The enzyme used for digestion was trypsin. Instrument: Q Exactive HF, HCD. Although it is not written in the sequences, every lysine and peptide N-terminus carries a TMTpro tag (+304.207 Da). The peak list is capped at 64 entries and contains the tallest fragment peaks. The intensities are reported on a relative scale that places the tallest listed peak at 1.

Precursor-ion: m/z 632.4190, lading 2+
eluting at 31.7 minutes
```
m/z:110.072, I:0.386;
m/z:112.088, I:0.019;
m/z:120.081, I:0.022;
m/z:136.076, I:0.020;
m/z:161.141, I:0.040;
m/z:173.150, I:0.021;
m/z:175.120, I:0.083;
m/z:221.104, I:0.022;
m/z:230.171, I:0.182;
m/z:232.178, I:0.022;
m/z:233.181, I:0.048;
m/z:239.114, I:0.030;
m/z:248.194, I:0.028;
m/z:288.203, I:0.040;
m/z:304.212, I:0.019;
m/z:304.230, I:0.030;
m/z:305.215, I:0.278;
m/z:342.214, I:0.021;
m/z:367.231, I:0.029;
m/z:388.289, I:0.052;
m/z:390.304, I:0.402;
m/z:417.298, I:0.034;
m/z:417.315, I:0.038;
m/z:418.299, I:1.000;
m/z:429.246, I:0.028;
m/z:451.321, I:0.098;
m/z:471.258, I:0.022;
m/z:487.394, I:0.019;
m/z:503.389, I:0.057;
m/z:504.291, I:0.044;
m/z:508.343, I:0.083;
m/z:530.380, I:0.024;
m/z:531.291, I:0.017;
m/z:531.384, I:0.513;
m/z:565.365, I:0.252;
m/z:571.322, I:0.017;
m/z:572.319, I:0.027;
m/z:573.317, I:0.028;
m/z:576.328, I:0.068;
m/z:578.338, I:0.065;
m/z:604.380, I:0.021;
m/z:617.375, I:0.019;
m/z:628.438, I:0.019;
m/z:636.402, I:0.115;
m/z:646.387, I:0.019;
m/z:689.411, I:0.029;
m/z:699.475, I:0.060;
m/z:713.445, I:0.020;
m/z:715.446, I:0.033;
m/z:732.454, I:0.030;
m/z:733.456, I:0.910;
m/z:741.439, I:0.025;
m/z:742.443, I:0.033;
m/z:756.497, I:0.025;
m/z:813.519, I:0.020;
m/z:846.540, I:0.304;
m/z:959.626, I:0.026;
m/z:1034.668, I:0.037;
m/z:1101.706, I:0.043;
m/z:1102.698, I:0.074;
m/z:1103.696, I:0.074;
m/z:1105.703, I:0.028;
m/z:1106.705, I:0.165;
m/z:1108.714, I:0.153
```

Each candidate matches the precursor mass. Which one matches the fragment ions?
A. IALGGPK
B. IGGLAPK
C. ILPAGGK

Answer: C (ILPAGGK). b and y ions matched: 4 for A, 4 for B and 13 for C.

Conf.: very strong
Assignments: 451.321 -> y1; 508.343 -> y2; 565.365 -> y3; 636.402 -> y4; 733.456 -> y5; 367.231 -> y5++; 846.540 -> y6; 418.299 -> b1; 531.384 -> b2; 628.438 -> b3; 699.475 -> b4; 756.497 -> b5; 813.519 -> b6; 390.304 -> a1; 503.389 -> a2; 305.215 -> tag ion